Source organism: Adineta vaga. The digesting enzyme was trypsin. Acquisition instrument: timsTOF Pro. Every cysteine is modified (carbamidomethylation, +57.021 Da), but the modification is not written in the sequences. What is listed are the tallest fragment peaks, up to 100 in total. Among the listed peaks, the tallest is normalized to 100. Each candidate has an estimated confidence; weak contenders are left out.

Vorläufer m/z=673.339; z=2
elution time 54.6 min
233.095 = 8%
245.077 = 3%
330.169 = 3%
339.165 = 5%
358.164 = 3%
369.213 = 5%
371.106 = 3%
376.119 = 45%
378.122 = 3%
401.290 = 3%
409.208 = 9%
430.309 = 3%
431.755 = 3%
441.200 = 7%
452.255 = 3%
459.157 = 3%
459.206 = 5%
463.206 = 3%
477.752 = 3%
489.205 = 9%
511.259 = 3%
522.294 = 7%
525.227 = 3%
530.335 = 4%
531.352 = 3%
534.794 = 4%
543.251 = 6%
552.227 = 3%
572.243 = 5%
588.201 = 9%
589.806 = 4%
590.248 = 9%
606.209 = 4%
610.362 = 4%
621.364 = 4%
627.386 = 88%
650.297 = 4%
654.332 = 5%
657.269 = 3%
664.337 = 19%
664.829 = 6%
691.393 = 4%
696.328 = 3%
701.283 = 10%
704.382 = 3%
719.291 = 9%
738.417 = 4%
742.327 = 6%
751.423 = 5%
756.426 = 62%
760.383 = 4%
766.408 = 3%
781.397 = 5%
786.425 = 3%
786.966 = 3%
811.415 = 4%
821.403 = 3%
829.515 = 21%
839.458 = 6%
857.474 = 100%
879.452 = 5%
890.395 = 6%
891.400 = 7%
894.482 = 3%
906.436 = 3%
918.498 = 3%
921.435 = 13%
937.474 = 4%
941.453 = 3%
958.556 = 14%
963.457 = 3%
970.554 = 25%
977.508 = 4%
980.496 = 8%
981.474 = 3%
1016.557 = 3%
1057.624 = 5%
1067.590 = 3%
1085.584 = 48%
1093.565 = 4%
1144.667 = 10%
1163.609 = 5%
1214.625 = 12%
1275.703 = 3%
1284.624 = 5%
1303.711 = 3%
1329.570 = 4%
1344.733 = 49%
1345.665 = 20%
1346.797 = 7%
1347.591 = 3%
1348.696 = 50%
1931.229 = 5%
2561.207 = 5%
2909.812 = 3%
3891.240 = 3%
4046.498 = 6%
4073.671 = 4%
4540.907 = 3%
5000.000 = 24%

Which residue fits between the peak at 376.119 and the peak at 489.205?
The peaks are 113.086 apart, matching leucine or isoleucine (L/I) with residue mass 113.084.

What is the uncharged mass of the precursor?
Result 1344.663 Da; calc: (m/z − 1.00728) × 2.

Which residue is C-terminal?
R, arginine.

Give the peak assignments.
  401.290 y3
  530.335 y4
  627.386 y5
  756.426 y6
  857.474 y7
  970.554 y8
  1085.584 y9
  1214.625 y10
  376.119 b3
  489.205 b4
  590.248 b5
  719.291 b6
  610.362 y5-NH3
  738.417 y6-H2O
  839.458 y7-H2O
  1067.590 y9-H2O
  572.243 b5-H2O
  701.283 b6-H2O
  233.095 a2
  664.337 prec-H2O 2+
  664.829 prec-NH3 2+
  1345.665 prec
  245.077 internal ED
  330.169 internal DLT
  358.164 internal EDL
  459.206 internal EDLT

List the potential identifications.
1. MEDLTEPELIR [0.99]

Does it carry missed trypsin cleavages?
No, none.

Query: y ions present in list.
y3, y4, y5, y6, y7, y8, y9 and y10.

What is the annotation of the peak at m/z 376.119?
It is b3 at m/z 376.119: the first 3 residues (MED), charge 1+.